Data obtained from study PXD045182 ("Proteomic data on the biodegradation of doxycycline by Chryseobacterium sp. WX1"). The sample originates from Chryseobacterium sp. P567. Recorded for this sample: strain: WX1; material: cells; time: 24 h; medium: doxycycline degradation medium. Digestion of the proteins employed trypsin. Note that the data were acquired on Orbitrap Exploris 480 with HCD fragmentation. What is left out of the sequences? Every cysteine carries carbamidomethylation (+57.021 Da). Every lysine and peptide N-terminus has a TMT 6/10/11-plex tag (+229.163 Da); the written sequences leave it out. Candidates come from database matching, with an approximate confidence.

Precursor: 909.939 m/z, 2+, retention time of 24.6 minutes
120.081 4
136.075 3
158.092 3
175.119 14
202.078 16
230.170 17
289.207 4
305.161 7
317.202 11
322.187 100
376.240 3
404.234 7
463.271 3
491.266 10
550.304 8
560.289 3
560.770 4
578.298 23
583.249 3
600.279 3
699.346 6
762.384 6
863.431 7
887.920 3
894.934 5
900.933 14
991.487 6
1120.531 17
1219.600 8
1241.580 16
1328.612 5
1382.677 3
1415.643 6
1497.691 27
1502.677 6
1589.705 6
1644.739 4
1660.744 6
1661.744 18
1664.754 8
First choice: SSSSPSTQEVYDFR (confidence 0.99)
Formula: C75[13C]4H120N19[15N]O29; Calculated monoisotopic mass: 1817.8635 Da; Bond coverage: 11 of 13; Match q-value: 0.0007; Source protein: Carboxypeptidase regulatory-like domain-containing protein (EU348_17620, A0A411DRC8); Measured neutral mass: 1817.863 Da
Interpreted peaks:
120.081 4 Imm-F
136.075 3 Imm-Y
158.092 3 y1-NH3
175.119 14 y1
202.078 16 none
230.170 17 intact tag
289.207 4 a1
305.161 7 y2-NH3
317.202 11 b1
322.187 100 y2
376.240 3 a2
404.234 7 b2
463.271 3 a3
491.266 10 b3
550.304 8 a4
560.289 3 b4-H2O
560.770 4 none
578.298 23 b4
583.249 3 y4-NH3
600.279 3 y4
699.346 6 y5
762.384 6 b6
863.431 7 b7
887.920 3 none
894.934 5 none
900.933 14 p-H2O^2+
991.487 6 b8
1120.531 17 b9
1219.600 8 b10
1241.580 16 y10
1328.612 5 y11
1382.677 3 none
1415.643 6 y12
1497.691 27 b12
1502.677 6 y13
1589.705 6 none
1644.739 4 none
1660.744 6 none
1661.744 18 none
1664.754 8 none